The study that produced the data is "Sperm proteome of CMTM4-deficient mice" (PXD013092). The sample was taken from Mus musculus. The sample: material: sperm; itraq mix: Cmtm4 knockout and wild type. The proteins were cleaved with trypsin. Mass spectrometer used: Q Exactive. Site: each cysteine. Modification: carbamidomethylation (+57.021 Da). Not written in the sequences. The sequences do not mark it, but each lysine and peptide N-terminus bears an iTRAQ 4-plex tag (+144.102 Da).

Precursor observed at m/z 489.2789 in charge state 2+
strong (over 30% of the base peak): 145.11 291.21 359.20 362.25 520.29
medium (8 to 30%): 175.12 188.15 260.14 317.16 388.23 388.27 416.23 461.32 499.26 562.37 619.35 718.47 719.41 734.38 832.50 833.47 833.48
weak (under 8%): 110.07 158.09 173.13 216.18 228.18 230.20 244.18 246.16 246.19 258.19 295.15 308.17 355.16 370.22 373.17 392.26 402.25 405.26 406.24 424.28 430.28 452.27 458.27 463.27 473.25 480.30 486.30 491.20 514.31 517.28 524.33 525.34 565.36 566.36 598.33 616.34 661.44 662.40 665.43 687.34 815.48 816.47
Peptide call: VDVGGDK
Confidence: 99%
PTMs: only the fixed ones
Monoisotopic mass: 976.5433 Da
Precursor mass error: -0.0 ppm
Share of listed intensity explained: 44%
Backbone bonds with an ion: 6 of 6
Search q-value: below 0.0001
Protein match: Cystatin-B (Cstb, Q62426)
Residues: 57-63
Residues the ladder does not order: none
Assigned peaks: 291.21: y1 | 145.11: tag ion | 359.20: b2 | 520.29: y4 | 619.35: y5 | 388.23: y2-H2O | 734.38: y6 | 463.27: y3 | 458.27: b3 | 244.18: b1 | 216.18: a1 | 430.28: a3 | 406.24: y2